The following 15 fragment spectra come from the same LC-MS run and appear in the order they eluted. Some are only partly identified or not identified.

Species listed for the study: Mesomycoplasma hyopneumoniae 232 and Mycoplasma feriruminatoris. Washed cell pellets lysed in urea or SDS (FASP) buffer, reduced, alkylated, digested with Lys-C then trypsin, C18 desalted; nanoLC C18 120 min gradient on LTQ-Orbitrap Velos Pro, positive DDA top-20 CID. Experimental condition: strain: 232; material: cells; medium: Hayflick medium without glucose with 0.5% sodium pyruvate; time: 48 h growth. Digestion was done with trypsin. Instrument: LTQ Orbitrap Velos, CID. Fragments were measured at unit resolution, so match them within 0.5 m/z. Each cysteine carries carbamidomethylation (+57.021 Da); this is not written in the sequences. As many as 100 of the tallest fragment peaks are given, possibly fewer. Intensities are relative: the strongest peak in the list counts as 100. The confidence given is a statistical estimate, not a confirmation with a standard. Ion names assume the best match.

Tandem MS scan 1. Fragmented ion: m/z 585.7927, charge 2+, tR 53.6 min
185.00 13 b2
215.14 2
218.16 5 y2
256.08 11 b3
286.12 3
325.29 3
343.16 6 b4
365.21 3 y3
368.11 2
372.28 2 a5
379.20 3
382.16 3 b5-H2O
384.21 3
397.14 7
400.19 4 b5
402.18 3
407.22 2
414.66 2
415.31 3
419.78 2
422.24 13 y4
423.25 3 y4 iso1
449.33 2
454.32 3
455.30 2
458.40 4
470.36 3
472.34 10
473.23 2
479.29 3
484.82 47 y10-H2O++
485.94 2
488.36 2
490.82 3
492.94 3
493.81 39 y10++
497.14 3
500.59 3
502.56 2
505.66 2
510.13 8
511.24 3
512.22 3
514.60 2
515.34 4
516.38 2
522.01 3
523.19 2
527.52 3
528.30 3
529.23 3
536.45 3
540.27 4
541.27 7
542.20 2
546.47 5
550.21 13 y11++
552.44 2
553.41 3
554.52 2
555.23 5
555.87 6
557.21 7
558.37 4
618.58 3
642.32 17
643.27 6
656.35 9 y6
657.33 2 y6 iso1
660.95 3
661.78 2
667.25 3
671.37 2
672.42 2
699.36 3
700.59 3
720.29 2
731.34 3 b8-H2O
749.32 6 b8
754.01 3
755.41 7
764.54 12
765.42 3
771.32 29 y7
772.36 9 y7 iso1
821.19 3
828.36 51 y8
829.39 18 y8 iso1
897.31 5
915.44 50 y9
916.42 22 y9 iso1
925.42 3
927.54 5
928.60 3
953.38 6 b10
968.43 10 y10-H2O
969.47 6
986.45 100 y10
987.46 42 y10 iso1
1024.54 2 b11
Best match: AIASGN[Deamidated]AYGFAK - 0.98
Modified residues: deamidation on N6; Monoisotopic mass: 1169.5717 Da; Share of listed intensity explained: 67%; Species: Mesomycoplasma hyopneumoniae; Order not fixed by the main ion series: A7-Y8

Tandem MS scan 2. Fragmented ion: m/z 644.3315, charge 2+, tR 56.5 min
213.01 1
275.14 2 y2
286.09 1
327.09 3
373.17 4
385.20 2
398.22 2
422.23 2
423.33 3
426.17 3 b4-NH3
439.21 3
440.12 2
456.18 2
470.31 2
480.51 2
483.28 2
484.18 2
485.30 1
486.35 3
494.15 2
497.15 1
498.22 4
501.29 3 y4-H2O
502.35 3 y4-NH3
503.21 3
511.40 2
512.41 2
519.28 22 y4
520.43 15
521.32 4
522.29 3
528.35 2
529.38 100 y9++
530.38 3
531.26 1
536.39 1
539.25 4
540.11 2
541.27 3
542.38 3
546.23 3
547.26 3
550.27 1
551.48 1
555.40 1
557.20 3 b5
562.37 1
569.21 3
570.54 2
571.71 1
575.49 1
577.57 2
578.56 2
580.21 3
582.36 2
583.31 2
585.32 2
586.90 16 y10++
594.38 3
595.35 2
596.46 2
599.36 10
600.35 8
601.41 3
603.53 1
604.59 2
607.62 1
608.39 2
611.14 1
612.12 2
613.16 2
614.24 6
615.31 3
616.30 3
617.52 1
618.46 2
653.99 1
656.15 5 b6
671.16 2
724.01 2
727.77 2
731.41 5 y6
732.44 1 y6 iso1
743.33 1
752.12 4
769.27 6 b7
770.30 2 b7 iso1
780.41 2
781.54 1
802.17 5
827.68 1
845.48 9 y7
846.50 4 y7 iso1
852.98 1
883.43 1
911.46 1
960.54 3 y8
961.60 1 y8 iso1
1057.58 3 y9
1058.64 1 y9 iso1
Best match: DDPN[Deamidated]NVLPFKK - 0.90; or DDPNN[Deamidated]VLPFKK - 0.05
Positional isomers that this scan does not fully resolve.
Modified residues: deamidation on N4; Monoisotopic mass: 1286.6507 Da; Share of listed intensity explained: 49%; Species: Mesomycoplasma hyopneumoniae; Order not fixed by the main ion series: P8-F9

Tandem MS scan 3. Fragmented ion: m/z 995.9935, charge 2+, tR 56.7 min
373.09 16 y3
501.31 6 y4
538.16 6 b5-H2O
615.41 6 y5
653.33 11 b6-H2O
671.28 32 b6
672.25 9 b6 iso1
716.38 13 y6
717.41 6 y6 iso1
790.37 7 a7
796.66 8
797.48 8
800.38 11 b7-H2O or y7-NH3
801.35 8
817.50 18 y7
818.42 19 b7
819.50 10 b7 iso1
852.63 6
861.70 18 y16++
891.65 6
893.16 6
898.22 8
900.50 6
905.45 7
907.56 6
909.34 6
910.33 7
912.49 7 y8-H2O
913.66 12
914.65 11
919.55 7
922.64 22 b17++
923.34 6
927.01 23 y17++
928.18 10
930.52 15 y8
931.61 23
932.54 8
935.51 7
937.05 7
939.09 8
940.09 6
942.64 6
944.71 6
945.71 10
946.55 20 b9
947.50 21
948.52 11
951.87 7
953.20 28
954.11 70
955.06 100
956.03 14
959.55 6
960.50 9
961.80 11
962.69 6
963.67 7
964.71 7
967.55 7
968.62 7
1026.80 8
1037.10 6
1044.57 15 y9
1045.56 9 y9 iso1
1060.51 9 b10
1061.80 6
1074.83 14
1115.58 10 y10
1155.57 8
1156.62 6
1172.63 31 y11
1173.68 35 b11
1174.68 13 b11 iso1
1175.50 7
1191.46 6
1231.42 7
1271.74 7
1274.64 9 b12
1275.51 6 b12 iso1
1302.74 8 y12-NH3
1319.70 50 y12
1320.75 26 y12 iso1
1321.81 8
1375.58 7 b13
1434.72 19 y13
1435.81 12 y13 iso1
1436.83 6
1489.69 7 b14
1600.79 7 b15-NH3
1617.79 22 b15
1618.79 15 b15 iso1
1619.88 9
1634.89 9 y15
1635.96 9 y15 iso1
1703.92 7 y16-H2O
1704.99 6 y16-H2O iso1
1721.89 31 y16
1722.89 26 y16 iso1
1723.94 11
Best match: HMSSLDFGANLTTNKPEK via the M+1 peak - 0.99
Modified residues: none; Monoisotopic mass: 1988.9626 Da; Share of listed intensity explained: 52%; Species: Mesomycoplasma hyopneumoniae; Order not fixed by the main ion series: S4-L5, P16-E17

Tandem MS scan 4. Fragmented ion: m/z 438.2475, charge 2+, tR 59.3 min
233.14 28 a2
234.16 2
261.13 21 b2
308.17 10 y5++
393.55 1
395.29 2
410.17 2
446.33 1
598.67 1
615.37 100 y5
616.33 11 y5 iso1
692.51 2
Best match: FLPELEK - 0.50

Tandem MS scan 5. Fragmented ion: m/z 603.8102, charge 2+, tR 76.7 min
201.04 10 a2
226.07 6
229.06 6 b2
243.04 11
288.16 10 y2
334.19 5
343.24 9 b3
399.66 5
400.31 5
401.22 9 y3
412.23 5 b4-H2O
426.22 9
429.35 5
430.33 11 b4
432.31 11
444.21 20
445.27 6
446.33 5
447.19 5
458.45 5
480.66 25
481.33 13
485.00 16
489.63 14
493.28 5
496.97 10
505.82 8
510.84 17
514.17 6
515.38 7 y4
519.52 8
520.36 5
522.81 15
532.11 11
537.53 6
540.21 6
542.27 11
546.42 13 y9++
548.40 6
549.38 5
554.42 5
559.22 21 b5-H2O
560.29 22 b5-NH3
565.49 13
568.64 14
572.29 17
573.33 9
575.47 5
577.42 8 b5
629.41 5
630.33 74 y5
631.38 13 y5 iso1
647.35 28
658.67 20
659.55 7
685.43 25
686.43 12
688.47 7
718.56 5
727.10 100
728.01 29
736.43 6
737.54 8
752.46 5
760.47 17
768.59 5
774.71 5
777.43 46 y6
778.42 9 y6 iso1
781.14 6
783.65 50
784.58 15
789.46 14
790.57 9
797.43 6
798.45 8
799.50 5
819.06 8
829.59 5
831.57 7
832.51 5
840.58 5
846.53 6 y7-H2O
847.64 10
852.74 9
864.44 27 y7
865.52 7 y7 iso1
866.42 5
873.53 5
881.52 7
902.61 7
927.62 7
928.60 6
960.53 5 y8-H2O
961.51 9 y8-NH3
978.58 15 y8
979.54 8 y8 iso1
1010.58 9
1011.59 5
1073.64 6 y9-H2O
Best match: DLNSFN[Deamidated]NLLR - 0.80; or DLNSFNN[Deamidated]LLR - 0.15
Positional isomers that this scan does not fully resolve.
Species: Mesomycoplasma hyopneumoniae

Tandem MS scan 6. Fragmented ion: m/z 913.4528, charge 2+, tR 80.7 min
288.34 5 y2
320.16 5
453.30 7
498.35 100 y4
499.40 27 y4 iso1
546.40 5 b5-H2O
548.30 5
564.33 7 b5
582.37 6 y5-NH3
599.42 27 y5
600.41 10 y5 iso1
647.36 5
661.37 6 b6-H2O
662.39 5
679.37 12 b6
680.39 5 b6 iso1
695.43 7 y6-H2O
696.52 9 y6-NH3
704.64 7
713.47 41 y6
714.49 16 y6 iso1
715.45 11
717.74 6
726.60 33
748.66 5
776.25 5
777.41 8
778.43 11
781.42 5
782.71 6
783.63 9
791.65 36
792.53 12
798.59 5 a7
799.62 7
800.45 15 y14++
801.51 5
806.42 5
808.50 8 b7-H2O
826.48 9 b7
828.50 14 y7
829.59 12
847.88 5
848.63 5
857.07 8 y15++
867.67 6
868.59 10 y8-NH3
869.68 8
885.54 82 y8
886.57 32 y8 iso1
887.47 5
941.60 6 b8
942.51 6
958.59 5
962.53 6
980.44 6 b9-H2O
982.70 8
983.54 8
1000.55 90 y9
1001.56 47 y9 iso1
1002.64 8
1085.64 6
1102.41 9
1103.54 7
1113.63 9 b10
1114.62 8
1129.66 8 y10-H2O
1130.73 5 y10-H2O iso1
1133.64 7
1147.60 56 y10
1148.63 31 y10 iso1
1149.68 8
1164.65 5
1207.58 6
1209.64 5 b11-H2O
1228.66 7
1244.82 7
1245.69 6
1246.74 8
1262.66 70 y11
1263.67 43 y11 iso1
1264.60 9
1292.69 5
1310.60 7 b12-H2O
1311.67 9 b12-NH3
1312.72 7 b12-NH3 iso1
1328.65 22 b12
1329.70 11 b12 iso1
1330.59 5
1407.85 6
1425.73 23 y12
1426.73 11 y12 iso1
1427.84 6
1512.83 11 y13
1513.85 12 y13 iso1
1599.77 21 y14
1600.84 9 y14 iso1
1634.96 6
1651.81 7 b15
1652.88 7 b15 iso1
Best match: LLSSYDFDGDNTPIIR - 0.99
Modified residues: none; Monoisotopic mass: 1824.8894 Da; Share of listed intensity explained: 71%; Species: Mesomycoplasma hyopneumoniae; Specificity: one end was not made by the enzyme; Order not fixed by the main ion series: P13-I14

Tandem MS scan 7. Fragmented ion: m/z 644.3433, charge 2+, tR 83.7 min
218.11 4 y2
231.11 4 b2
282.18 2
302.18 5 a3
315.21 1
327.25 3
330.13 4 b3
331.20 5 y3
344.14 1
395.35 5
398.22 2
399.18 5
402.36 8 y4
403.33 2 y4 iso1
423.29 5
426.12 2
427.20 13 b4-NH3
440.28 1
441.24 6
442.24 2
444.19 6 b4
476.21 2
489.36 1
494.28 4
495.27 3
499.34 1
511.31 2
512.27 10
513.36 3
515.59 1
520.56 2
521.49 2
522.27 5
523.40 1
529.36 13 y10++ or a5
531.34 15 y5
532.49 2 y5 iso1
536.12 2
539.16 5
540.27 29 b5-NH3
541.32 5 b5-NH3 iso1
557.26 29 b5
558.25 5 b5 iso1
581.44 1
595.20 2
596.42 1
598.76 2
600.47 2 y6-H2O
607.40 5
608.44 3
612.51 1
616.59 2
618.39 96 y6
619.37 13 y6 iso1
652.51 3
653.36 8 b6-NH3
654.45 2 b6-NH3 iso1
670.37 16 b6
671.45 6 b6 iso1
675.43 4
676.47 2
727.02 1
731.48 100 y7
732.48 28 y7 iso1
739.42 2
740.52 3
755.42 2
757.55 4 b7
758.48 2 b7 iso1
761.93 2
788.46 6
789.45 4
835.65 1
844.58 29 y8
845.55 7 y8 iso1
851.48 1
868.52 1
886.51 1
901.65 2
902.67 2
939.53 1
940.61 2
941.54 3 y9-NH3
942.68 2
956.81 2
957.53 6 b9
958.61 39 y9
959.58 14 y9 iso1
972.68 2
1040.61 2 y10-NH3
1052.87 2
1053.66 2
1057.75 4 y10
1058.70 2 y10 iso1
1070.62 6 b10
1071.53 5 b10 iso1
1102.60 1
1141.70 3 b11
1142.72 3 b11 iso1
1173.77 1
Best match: N[Deamidated]DVNLISEAIAK - 0.95
Modified residues: deamidation on N1; Monoisotopic mass: 1286.6718 Da; Share of listed intensity explained: 78%; Species: Mesomycoplasma hyopneumoniae; Order not fixed by the main ion series: N1-D2

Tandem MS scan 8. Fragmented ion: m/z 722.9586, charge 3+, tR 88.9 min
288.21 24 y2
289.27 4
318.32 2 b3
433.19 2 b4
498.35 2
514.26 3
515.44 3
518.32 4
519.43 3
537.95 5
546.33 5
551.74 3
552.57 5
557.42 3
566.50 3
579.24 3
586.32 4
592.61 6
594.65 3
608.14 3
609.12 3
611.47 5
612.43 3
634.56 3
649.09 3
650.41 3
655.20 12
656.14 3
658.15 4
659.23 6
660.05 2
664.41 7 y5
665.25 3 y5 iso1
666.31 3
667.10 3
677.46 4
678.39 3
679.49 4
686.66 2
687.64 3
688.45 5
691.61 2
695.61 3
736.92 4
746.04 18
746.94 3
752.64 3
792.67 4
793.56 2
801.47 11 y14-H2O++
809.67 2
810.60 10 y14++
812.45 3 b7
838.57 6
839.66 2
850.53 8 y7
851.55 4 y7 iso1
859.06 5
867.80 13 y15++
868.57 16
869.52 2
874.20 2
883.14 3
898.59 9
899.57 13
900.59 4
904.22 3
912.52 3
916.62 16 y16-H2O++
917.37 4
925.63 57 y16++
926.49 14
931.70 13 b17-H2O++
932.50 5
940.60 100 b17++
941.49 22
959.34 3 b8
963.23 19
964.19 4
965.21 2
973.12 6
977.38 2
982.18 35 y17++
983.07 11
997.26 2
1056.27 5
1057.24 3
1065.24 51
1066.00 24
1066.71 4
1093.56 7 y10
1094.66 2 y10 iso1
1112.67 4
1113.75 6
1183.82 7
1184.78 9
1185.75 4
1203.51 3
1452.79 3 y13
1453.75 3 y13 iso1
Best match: GFIDDEPFDGGEGENFDLR and a calcium ion in place of two protons (+37.947 Da), position not fixed by the fragments - 0.90
Species: Mesomycoplasma hyopneumoniae

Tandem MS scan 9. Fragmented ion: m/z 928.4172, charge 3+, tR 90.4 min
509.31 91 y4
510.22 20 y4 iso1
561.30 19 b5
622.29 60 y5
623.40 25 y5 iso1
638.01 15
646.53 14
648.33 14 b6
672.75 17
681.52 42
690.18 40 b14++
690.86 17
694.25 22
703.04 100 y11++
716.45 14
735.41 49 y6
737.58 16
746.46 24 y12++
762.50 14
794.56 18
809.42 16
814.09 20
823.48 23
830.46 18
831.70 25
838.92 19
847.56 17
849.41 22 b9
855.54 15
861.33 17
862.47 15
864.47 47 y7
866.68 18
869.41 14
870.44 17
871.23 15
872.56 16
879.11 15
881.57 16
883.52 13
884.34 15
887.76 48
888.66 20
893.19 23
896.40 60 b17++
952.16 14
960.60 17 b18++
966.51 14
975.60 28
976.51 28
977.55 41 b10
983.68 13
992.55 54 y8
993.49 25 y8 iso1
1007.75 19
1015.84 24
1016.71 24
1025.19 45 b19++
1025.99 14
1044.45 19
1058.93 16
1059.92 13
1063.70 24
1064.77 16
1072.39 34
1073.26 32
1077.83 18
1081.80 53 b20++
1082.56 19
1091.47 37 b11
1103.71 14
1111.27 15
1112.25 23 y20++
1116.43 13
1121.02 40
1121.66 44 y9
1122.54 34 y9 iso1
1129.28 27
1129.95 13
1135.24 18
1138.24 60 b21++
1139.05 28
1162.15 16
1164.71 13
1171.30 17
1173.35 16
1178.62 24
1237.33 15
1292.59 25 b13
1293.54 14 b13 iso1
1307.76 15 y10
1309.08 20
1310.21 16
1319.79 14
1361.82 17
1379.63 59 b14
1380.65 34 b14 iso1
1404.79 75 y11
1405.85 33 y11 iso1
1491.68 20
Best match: RN[Deamidated]SSN[Deamidated]SGGSQNSNSPWEQEIISQFK - 0.65; or RN[Deamidated]SSNSGGSQN[Deamidated]SNSPWEQEIISQFK - 0.10; or RNSSN[Deamidated]SGGSQN[Deamidated]SNSPWEQEIISQFK - 0.05
Positional isomers that this scan does not fully resolve.

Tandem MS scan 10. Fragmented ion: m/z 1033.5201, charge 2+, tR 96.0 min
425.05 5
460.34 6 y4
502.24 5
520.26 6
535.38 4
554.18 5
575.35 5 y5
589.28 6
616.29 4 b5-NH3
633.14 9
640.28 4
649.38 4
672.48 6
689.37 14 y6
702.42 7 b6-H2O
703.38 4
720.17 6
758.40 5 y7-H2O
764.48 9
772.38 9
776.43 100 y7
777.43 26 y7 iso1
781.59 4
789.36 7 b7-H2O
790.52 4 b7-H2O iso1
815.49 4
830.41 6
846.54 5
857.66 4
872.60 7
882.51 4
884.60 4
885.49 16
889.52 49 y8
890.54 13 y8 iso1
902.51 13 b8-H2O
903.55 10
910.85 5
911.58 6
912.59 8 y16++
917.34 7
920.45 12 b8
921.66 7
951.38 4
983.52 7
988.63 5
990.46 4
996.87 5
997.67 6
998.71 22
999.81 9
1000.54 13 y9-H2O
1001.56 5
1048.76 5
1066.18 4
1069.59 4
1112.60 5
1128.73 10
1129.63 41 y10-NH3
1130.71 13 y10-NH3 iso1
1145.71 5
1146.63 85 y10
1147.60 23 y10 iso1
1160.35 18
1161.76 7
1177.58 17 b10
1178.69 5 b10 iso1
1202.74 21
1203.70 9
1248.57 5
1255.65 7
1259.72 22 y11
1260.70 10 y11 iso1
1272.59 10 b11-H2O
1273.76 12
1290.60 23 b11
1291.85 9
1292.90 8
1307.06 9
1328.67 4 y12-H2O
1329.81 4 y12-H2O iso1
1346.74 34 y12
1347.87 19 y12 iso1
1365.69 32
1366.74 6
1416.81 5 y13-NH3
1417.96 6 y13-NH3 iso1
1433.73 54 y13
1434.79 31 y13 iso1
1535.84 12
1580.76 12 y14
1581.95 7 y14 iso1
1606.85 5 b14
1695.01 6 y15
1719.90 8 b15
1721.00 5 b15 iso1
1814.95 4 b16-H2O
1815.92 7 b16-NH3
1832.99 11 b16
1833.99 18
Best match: IEENFSSIQEISNDLISK - 0.99
Modified residues: none; Monoisotopic mass: 2065.0215 Da; Share of listed intensity explained: 63%; Species: Mesomycoplasma hyopneumoniae; Specificity: one end was not made by the enzyme; Order not fixed by the main ion series: I1-E2, Q9-E10, S17-K18

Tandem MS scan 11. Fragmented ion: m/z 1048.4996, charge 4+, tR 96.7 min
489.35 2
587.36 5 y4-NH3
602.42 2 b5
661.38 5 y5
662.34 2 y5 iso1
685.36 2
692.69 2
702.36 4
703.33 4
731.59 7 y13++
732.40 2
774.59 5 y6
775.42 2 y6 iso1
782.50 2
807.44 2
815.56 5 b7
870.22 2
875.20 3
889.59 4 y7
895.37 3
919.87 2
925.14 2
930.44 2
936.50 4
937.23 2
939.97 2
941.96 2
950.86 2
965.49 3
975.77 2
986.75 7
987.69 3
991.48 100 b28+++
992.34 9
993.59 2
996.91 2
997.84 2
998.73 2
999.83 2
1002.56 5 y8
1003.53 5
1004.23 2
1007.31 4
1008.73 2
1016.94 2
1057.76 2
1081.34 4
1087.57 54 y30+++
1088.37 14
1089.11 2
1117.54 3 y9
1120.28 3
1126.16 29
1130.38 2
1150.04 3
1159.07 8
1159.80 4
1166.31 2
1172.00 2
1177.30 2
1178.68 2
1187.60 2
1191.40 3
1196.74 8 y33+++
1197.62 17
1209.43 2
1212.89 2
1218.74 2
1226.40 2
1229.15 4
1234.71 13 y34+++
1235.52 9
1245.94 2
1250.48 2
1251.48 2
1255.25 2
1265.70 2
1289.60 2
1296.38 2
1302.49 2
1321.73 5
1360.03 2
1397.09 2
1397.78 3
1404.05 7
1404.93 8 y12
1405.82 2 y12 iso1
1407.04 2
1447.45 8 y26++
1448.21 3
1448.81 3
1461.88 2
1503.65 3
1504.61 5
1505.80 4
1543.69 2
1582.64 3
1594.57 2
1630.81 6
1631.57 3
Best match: LDPYLNVDPGVLSPYEHGEVFVTADGGETDLDLGHYER via the M+2 peak - 0.98
Modified residues: none; Monoisotopic mass: 4187.9600 Da; Share of listed intensity explained: 46%; Species: Mesomycoplasma hyopneumoniae; Order not fixed by the main ion series: L1-Y4, N6-V7, P9-L12, S13-D25, G27-E28, G34-R38

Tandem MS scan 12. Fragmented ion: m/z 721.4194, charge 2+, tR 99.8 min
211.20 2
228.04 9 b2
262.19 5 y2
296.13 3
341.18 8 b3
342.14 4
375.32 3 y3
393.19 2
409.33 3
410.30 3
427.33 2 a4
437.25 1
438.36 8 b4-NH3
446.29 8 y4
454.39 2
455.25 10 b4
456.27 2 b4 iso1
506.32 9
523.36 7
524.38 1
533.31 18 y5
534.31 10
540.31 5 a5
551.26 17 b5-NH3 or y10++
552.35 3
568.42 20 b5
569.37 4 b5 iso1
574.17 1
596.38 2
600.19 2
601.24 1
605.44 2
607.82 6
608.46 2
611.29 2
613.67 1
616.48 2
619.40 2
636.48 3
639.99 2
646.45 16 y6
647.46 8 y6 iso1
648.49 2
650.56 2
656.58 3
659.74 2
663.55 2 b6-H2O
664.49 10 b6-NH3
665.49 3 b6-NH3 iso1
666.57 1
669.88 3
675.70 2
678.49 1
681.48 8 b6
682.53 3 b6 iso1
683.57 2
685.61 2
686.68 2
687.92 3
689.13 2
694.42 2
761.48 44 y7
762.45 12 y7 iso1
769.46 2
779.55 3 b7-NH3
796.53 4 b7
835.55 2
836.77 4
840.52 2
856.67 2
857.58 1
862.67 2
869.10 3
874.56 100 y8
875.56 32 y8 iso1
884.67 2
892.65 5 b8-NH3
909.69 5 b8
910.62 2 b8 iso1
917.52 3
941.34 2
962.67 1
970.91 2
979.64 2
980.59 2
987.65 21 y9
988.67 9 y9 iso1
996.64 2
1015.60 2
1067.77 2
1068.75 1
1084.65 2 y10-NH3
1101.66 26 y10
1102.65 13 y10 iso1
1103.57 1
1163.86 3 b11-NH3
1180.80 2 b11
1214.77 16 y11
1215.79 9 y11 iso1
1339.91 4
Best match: LNLNILDLSAIDK - 0.99
Modified residues: none; Monoisotopic mass: 1440.8188 Da; Share of listed intensity explained: 77%; Species: Mesomycoplasma hyopneumoniae; Specificity: one end was not made by the enzyme; Order not fixed by the main ion series: L1-N2, D12-K13

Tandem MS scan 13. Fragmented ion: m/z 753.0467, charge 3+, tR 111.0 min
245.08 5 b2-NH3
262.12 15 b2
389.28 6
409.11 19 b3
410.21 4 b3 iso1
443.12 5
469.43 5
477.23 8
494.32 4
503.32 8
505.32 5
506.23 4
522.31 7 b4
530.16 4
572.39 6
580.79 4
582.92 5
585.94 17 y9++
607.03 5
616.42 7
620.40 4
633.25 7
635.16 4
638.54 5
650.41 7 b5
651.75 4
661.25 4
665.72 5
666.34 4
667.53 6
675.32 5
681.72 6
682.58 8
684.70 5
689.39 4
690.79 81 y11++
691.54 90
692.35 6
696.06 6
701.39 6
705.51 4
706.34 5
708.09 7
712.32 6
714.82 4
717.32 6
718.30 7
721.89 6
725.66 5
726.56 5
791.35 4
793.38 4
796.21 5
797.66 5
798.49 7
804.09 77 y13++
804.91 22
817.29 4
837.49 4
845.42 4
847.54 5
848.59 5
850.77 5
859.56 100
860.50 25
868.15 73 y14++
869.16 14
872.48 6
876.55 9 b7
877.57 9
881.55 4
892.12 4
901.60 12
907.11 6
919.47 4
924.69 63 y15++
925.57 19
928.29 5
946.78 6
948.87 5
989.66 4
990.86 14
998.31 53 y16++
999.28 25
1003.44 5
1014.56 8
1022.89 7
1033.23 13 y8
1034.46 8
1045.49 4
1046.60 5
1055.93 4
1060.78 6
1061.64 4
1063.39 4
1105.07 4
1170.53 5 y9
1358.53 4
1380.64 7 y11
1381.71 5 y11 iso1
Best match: FNFLQLLPIHSCYNFSQK via the M+1 peak - 0.95
Modified residues: only the fixed ones; Monoisotopic mass: 2255.1197 Da; Share of listed intensity explained: 39%; Species: Mesomycoplasma hyopneumoniae; Order not fixed by the main ion series: F1-N2, P8-I9, S11-K18

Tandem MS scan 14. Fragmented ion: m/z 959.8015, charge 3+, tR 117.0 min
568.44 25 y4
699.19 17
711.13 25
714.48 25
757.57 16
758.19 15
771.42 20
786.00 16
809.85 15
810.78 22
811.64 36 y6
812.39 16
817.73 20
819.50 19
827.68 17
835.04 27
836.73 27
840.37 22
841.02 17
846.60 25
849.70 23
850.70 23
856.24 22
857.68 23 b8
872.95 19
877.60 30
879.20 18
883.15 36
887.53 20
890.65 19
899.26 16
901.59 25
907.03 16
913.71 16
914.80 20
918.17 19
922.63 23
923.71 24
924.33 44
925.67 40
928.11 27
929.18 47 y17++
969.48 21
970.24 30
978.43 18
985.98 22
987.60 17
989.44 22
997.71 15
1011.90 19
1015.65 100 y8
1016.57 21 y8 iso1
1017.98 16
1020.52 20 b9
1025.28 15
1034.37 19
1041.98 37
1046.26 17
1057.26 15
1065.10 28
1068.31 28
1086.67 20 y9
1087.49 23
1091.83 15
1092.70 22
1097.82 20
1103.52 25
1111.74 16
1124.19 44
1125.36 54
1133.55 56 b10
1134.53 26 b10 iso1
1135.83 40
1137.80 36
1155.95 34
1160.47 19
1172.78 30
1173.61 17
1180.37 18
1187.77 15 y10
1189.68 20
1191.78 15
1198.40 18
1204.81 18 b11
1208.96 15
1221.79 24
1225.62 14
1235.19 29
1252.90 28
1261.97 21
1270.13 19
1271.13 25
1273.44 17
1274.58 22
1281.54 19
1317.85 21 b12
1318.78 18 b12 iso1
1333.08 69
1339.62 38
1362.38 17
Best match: NSLLSEVNYLALGDSLTAGFNEETYR via the M+1 peak - 0.50

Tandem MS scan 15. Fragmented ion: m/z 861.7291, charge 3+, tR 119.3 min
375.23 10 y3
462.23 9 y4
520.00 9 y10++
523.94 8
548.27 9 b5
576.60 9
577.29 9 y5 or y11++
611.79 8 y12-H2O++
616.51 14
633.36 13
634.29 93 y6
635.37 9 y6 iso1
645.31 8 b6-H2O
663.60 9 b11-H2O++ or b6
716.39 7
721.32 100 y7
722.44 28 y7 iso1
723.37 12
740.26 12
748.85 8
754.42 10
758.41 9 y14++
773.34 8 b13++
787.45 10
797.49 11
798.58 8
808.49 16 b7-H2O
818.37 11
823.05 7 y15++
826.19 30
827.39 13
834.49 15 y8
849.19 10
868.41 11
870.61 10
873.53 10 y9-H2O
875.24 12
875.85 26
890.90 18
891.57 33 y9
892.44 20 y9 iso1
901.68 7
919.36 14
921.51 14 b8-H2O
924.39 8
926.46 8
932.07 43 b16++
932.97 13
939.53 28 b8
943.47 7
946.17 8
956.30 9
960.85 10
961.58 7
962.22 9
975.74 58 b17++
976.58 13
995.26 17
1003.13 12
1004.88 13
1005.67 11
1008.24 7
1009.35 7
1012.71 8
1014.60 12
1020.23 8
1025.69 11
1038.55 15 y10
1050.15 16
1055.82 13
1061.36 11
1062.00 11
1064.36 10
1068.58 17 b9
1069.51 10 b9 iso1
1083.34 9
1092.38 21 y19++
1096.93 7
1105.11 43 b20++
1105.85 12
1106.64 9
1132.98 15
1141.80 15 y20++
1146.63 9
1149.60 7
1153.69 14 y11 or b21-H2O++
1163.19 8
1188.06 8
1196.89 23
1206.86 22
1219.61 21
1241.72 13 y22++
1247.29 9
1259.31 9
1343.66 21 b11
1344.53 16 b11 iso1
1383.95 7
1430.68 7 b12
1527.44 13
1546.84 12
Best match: TAEVFDYLEQFSDFGLSGN[Deamidated]SDLK - 0.90
Modified residues: deamidation on N19; Monoisotopic mass: 2582.1700 Da; Share of listed intensity explained: 51%; Species: Mesomycoplasma hyopneumoniae; Order not fixed by the main ion series: A2-E3, D6-L8, Q10-F11, G18-N19, D21-K23